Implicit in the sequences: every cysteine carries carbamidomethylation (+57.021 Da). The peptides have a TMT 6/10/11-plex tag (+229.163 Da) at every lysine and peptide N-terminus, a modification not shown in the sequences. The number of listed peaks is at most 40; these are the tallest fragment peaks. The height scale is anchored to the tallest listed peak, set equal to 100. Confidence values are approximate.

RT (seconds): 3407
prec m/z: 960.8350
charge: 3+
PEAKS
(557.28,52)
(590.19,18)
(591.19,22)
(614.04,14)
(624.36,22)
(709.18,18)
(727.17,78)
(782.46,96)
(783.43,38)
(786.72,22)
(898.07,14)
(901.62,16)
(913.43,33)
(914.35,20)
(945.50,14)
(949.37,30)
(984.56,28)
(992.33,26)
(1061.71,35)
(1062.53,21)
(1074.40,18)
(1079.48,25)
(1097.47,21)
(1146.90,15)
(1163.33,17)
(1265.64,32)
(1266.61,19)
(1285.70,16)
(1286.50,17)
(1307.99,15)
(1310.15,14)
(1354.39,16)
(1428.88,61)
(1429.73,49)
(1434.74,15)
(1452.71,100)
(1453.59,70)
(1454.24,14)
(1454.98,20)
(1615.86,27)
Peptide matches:
  VEVPQPLSWYPEELAWHTNLSR	99%
Molecular formula: C131[13C]4H199N32[15N]O37
Theoretical neutral mass: 2879.4809 Da
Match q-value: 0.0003
Observed mass: 2879.483 Da
Matched peaks: y5+ = 590.19, y7+ = 913.43, y9+ = 1097.47, y10++ = 614.04, y12+ = 1452.71, y13+ = 1615.86, y14++ = 901.62, b3+ = 557.28, b5+ = 782.46, b9+ = 1265.64, b10+ = 1428.88, b14++ = 949.37, b20++ = 1310.15, y6-H2O+ = 709.18, y6+ or y12++ = 727.17, y8+ or b15++ = 984.56, b7+ or y16-H2O++ = 992.33, b8+ or y9-H2O+ = 1079.48, b5+ isotope = 783.43, y7+ isotope = 914.35, b9+ isotope = 1266.61, b10+ isotope = 1429.73, y12+ isotope = 1453.59

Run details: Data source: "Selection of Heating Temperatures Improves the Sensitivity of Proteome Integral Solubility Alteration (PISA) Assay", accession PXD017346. Taxon: Homo sapiens. Sample conditions: material: cell line lysate. Enzyme used for proteolysis: trypsin. Peptides were fragmented with CID and the spectra were recorded on Orbitrap Fusion. The fragment scans are low resolution (about ±0.5 m/z).